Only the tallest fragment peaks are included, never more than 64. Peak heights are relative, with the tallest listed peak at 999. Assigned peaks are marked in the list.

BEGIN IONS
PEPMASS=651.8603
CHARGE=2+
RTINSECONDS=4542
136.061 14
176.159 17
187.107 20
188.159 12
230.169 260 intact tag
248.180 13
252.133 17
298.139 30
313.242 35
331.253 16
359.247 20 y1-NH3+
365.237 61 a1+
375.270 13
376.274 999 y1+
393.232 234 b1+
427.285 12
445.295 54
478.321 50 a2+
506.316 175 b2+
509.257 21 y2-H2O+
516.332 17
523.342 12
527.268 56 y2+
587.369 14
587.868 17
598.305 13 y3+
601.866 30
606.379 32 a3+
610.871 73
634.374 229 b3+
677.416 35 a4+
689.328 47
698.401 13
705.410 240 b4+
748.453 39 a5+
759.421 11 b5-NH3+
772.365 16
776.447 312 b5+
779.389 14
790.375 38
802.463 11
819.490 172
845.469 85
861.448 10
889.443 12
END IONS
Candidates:
- [TMT6plex]-YIQAAC[Trioxidation]K[TMT6plex] (90%)
Mods: a TMT 6/10/11-plex tag on the N-terminus, trioxidation on C6 and a TMT 6/10/11-plex tag on K7
Calculated monoisotopic mass: 1301.7055 Da
Share of listed intensity explained: 77%
Bond coverage: 6 of 6
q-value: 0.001
Neutral mass: 1301.706 Da

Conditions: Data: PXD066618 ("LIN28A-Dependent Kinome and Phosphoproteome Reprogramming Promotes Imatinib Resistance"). Biological source: Homo sapiens. The sample: material: cells; medium: IMDM with GlutaMAX and 10% fetal bovine serum; extract: pSer/pThr phosphopeptides (Ti4+-IMAC). Protease for the digest: trypsin. These are HCD spectra acquired on Q Exactive Plus.